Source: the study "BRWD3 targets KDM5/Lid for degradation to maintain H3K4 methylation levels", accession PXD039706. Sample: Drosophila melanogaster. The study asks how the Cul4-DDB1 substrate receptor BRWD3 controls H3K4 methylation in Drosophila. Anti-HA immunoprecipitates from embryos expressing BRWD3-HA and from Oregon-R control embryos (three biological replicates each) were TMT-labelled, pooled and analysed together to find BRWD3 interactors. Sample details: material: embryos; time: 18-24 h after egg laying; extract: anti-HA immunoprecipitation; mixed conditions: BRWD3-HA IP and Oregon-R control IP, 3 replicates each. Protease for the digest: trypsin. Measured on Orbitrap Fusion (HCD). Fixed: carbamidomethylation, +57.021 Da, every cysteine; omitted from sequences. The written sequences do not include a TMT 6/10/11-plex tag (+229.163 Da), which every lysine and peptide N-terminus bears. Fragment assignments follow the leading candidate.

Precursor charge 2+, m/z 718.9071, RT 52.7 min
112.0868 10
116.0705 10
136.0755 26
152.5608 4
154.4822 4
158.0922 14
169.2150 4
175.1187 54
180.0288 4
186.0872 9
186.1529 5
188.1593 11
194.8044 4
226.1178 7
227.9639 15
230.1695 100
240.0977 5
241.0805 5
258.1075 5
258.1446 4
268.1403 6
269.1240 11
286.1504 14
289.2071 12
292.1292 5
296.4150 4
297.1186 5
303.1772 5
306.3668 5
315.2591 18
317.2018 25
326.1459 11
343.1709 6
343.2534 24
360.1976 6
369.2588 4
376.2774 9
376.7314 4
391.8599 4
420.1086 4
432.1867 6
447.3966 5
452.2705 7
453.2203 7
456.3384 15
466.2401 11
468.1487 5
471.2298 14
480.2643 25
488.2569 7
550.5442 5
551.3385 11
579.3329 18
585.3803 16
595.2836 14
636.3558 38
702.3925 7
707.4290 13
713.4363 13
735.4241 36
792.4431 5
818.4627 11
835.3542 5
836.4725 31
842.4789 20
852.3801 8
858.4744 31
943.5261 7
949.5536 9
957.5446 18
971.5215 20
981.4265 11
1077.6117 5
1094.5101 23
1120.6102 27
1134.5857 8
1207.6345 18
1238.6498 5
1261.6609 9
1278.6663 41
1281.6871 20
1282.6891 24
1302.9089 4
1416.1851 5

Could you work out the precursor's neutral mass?
Taking the proton mass 1.00728 off the m/z and then multiplying by 2 gives 1435.800 Da.

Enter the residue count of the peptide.
Number of residues: 11.

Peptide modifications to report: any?
None to report.

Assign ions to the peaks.
immonium R-NH3: 112.0868
immonium Y: 136.0755
y1-NH3: 158.0922
y1: 175.1187
int(QG): 186.0872
tag ion: 230.1695
int(GVT): 258.1446
y2-NH3: 286.1504
a1: 289.2071
y2: 303.1772
b1: 317.2018
y3-NH3: 343.1709
y3: 360.1976
a2: 452.2705
y4-NH3: 471.2298
b2: 480.2643
y4: 488.2569
a3: 551.3385
b3: 579.3329
b4: 636.3558
y6: 702.3925
a5: 707.4290
b5: 735.4241
b6-H2O: 818.4627
b6: 836.4725
y8: 858.4744
b7: 949.5536
y9: 957.5446
b8: 1077.6117
y10: 1120.6102

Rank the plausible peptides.
SYVGVTLQGQR (confident)

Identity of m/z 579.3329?
Peak m/z 579.3329 -> b3: the first 3 residues (SYV), charge 1+.

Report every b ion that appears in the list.
b1, b2, b3, b4, b5, b6, b7 and b8.